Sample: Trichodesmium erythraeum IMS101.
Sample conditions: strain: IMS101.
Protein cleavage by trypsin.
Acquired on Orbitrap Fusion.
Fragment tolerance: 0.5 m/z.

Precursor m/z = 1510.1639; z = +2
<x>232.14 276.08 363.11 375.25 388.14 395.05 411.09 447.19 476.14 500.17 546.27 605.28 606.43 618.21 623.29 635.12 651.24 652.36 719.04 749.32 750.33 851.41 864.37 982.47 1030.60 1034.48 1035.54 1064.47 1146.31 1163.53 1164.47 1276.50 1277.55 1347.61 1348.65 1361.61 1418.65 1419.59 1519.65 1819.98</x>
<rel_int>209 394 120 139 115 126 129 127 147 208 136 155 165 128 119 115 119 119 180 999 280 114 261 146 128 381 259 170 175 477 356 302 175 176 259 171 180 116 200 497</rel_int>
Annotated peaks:
mz,ion
232.14,y2 +GR
363.11,y3 +M
476.14,y4 +L
605.28,y5 +E
749.32,y7 +GS
864.37,y8 +D
1034.48,y10 +GL
1163.53,y11 +E
1276.50,y12 +I
1347.61,y13 +A
1418.65,y14 +A
1519.65,y15 +T
276.08,b3 +GFA
651.24,b6 +FVE
623.29,a6
750.33,y7 M+1
1035.54,y10 M+1
1164.47,y11 M+1
1277.55,y12 M+1
1419.59,y14 M+1
Possible peptides:
#1 GFAFVEMESEDEETAAIEGLDGSELMGR (98%)
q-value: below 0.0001
From protein: RNA-binding region RNP-1 (Tery_1863, Q114F5)
Species: Trichodesmium erythraeum